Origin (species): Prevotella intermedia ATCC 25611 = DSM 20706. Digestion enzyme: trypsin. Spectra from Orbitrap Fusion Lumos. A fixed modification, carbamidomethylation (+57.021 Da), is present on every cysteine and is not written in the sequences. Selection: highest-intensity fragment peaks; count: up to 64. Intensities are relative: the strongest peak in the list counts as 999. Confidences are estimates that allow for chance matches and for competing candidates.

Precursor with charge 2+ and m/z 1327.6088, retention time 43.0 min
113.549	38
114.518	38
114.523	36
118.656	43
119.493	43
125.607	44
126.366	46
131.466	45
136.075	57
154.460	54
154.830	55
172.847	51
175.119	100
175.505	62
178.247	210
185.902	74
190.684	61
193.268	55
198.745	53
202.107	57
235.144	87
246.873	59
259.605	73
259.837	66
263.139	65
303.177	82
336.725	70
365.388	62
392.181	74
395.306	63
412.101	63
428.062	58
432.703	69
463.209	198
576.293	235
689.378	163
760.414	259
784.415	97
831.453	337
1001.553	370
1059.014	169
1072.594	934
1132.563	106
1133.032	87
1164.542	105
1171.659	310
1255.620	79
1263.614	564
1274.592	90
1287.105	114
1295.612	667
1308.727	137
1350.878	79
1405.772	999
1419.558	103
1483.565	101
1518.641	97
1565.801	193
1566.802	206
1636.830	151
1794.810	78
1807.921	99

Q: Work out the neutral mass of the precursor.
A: 2653.203 Da, i.e. (m/z − 1.00728) × 2.

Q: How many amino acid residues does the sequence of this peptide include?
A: The peptide has 24 residues.

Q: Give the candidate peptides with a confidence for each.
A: YVEM(+15.99)SGTSM(+15.99)ACPHVAGLAALLCQR (prob. 99%)

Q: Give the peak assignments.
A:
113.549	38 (none)
114.518	38 (none)
114.523	36 (none)
118.656	43 (none)
119.493	43 (none)
125.607	44 (none)
126.366	46 (none)
131.466	45 (none)
136.075	57 (imm. Y)
154.460	54 (none)
154.830	55 (none)
172.847	51 (none)
175.119	100 (y1)
175.505	62 (none)
178.247	210 (none)
185.902	74 (none)
190.684	61 (none)
193.268	55 (none)
198.745	53 (none)
202.107	57 (none)
235.144	87 (a2)
246.873	59 (none)
259.605	73 (none)
259.837	66 (none)
263.139	65 (b2)
303.177	82 (y2)
336.725	70 (none)
365.388	62 (none)
392.181	74 (b3)
395.306	63 (none)
412.101	63 (none)
428.062	58 (none)
432.703	69 (none)
463.209	198 (y3)
576.293	235 (y4)
689.378	163 (y5)
760.414	259 (y6)
784.415	97 (none)
831.453	337 (y7)
1001.553	370 (y9)
1059.014	169 (none)
1072.594	934 (y10)
1132.563	106 (none)
1133.032	87 (none)
1164.542	105 (none)
1171.659	310 (y11)
1255.620	79 (none)
1263.614	564 (none)
1274.592	90 (none)
1287.105	114 (none)
1295.612	667 (precursor-CH4SO(2+))
1308.727	137 (y12)
1350.878	79 (none)
1405.772	999 (y13)
1419.558	103 (b13-CH4SO)
1483.565	101 (b13)
1518.641	97 (b14-CH4SO)
1565.801	193 (y14)
1566.802	206 (y14 isotope)
1636.830	151 (y15)
1794.810	78 (none)
1807.921	99 (none)